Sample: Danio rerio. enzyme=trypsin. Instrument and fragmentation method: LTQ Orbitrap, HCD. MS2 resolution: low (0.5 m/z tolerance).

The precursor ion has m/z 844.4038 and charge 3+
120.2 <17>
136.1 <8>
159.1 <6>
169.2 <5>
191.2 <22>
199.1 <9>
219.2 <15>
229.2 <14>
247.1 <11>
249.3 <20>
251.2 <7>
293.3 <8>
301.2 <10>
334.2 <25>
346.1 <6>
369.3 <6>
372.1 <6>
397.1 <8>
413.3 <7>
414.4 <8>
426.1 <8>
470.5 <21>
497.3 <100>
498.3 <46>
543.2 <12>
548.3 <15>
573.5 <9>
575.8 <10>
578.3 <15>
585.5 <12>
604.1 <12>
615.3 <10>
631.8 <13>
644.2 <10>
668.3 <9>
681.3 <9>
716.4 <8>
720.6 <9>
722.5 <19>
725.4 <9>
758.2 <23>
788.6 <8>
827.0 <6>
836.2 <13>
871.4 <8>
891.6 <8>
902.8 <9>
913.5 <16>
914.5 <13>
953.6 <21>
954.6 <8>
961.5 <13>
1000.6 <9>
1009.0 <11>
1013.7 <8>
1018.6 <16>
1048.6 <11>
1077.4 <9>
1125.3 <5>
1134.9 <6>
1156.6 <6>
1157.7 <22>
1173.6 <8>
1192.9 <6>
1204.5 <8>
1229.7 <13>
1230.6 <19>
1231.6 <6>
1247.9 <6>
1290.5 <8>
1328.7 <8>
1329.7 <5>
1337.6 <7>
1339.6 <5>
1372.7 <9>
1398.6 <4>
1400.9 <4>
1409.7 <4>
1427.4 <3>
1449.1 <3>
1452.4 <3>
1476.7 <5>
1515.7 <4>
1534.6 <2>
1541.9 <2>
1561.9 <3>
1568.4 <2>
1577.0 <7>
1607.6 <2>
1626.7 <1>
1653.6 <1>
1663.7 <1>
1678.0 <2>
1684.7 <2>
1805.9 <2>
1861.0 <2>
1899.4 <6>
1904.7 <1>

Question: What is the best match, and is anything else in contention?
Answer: FADYETDLTFVGC[Carbamidomethyl]VGMLDPPRK (almost certain)

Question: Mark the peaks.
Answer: 497.3 b4 or y4 | 334.2 b3 | 191.2 a2 | 953.6 y17++ | 249.3 y4++ or b4++ | 120.2 Imm-F | 913.5 y8 | 219.2 b2 | 1229.7 y11 | 1009.0 b18-H2O++ or y18-H2O++ | 615.3 y11++ | 725.4 y6 | 1328.7 y12 | 136.1 Imm-Y | 1577.0 y14 | 1329.7 y12 isotope

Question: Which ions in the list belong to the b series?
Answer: b2 and b3.

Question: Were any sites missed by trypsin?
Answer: The peptide has 1, after R21.